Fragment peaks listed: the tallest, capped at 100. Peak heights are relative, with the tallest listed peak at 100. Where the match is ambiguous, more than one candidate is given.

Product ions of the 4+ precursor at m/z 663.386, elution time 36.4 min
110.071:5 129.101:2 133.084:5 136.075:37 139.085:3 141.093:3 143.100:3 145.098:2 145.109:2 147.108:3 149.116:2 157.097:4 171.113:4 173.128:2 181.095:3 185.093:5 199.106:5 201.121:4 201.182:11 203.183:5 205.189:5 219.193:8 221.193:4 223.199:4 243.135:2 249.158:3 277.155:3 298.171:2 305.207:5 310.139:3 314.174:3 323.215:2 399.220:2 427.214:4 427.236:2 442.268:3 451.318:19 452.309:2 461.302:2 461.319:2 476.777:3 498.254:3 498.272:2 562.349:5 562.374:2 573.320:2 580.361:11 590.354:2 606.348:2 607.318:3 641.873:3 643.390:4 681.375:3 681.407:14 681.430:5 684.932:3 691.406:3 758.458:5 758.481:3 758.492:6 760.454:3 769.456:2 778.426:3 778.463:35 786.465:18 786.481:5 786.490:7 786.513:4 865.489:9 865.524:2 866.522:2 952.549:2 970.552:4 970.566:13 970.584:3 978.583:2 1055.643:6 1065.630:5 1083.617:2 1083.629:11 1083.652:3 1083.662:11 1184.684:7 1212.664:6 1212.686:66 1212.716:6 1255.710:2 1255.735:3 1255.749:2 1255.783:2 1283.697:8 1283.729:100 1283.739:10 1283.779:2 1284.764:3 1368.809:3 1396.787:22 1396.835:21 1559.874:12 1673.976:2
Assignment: (+304.21)-REPVPSLEAIYLLSPTEK(+304.21)
Estimated confidence: secure
Modified residues: an iTRAQ 8-plex tag on the N-terminus and an iTRAQ 8-plex tag on K18
Theoretical neutral mass: 2649.5203 Da
Intensity explained: 60%
Bond coverage: 16 of 17
Protein match: Syntaxin binding protein 2 (STXBP2, A0ABI8ABW8)
Location: 65-82
Neutral mass: 2649.515 Da
Order not shown by the fragments: P3-V4
Peak labels: b9+ = 1283.729 | b8+ = 1212.686 | immonium Y = 136.075 | y4+ = 778.463 | b10+ = 1396.787 | y1+ = 451.318 | y3+ = 681.407 | b6+ = 970.566 | b11+ = 1559.874 | y2+ = 580.361 | y5+ = 865.489 | b4+ = 786.481 | internal-PS = 185.093 | internal-PT = 199.106 | y2-H2O+ = 562.349 | b7-H2O+ = 1065.630 | internal-PT-CO = 171.113 | internal-PS-CO = 157.097 | internal-IY-CO = 249.158 | internal-PSLEA = 498.254 | a10+ = 1368.809 | b6-H2O++ = 476.777 | internal-IY = 277.155 | y4-H2O+ = 760.454 | a4+ = 758.481 | a9+ = 1255.735 | b5++ = 442.268 | b7+ = 1083.652 | b2+ = 590.354 | internal-LE = 243.135 | y6+ = 978.583 | b6-H2O+ = 952.549 | b5-H2O+ = 865.524 | b1+ = 461.319 | internal-LSPT = 399.220 | b2-NH3+ = 573.320 | b4-NH3+ = 769.456

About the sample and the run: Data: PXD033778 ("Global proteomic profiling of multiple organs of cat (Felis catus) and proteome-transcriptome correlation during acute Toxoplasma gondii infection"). The biological material was derived from Felis catus. The sample: time: 7 days post-infection. Protease: trypsin. The peptides were measured on TripleTOF 5600.